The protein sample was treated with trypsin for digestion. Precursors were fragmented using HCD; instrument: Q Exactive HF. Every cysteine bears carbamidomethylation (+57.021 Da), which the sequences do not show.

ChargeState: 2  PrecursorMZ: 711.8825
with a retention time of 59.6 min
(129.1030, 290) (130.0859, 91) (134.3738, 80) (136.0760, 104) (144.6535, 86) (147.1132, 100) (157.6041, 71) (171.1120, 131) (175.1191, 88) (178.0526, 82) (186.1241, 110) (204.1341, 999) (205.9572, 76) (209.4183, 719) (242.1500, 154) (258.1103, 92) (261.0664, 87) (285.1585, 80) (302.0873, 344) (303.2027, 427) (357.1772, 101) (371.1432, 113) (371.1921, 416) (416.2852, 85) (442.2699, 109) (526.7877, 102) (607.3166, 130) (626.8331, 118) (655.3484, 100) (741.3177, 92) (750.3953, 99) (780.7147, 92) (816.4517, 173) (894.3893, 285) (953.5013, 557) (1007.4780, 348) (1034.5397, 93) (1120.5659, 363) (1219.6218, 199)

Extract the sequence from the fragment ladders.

The neutral mass is 1421.750 Da for the 2+ precursor at m/z 711.8825.

Here is the y series, read from the C-terminus and starting from water plus a proton (19.018):
y1 147.1132: +128.0954 = K
y2 204.1341: +57.0209 = G
y3 303.2027: +99.0686 = V
y4 416.2852: +113.0825 = L/I
y? 816.4517: +400.1665 = a gap of unknown composition
y? 953.5013: +137.0496 = H
Mass difference, last y ion to MH+: 469.26 = a gap of unknown composition

b-ion series, N-terminus onward, starting at 1.007 (a proton):
b2 171.1120: +170.1047 = a gap (could be A + V, or G + L/I, in either order)
b3 242.1500: +71.0380 = A
b4 371.1921: +129.0421 = E
b6 607.3166: +236.1245 = a gap (could be H + V, in either order)
b? 894.3893: +287.0727 = a gap of unknown composition
b? 1007.4780: +113.0887 = L/I
b? 1120.5659: +113.0879 = L/I
b? 1219.6218: +99.0559 = V
Between the last b ion and the whole peptide (MH+ - H2O): 185.13 = a gap (could be G + K, in either order)

b 371.1921 plus y 953.5013 differs from the neutral mass plus two protons by 99.07 = V

These steps get as far as <gap 170.1047>AEVH<gap 287.0727>LLVGK, leaving the gaps open. L = Leu or Ile.

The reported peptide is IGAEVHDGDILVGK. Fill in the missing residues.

Gap 170.1047 -> IG (170.106)
Gap 287.0727 -> DGD (287.075)
Whole peptide: calculated 1421.751 Da, measured 1421.750.

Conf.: very high, 99%
Fragment ions: 204.1341 y2, 953.5013 y9, 303.2027 y3, 371.1921 b4, 1120.5659 b11, 1007.4780 b10, 129.1030 y1-H2O, 894.3893 b9, 1219.6218 b12, 816.4517 y8, 242.1500 b3, 171.1120 b2, 607.3166 b6, 626.8331 y12^2, 186.1241 y2-H2O, 526.7877 y10^2, 357.1772 internal-GAEV, 147.1132 y1, 655.3484 y13^2, 258.1103 internal-GAE, 130.0859 y1-NH3, 416.2852 y4